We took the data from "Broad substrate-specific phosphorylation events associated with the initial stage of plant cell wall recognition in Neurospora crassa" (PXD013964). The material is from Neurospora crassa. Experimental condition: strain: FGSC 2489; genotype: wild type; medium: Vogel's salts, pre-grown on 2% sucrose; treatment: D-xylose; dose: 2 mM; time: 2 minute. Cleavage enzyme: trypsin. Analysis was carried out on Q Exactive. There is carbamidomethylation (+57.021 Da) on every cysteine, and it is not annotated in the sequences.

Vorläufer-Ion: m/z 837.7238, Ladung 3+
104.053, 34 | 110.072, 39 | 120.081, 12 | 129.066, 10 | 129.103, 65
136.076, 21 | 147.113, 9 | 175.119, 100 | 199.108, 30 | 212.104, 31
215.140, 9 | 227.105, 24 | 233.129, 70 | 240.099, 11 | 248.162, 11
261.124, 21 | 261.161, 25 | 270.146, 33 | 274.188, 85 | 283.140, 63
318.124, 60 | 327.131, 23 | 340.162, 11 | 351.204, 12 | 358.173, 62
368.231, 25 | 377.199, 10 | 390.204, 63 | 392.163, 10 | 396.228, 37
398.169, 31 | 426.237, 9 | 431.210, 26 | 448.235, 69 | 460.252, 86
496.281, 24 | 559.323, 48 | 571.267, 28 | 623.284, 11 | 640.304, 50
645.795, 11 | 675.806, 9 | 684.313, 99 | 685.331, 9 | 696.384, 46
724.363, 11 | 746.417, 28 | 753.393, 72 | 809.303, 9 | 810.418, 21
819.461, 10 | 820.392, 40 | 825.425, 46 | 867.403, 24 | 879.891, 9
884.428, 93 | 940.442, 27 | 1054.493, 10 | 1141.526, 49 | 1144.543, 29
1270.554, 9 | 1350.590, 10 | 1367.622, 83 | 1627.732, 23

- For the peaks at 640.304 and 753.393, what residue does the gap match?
  Observed 113.089, residue mass 113.084, matched to leucine or isoleucine (L/I).

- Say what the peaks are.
  175.119: y1, 274.188: y2, 460.252: y4, 559.323: y5, 696.384: y6, 825.425: y7, 940.442: y8, 1054.493: y9, 1141.526: y10, 571.267: y10²⁺, 1270.554: y11, 1367.622: y12, 684.313: y12²⁺, 1627.732: y14, 879.891: y15²⁺, 358.173: b3, 640.304: b6, 753.393: b7, 377.199: b7²⁺, 884.428: b8, 1144.543: b10, 1350.590: y12-NH3, 675.806: y12-NH3²⁺, 340.162: b3-H2O, 623.284: b6-NH3, 867.403: b8-NH3, 199.108: int. PE-CO, 212.104: int. PN, 227.105: int. PE, 233.129: int. PY-CO, 261.124: int. PY, 283.140: int. PNA, 327.131: int. NDP, 392.163: int. MPY, 396.228: int. PNAI, 398.169: int. DPNA, 104.053: immonium M, 110.072: immonium H, 136.076: immonium Y

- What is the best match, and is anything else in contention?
  KNDPNAIMPYPESNDEHVGEVR
Posterior probability: 99%

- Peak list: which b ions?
  b3, b6, b7, b8 and b10.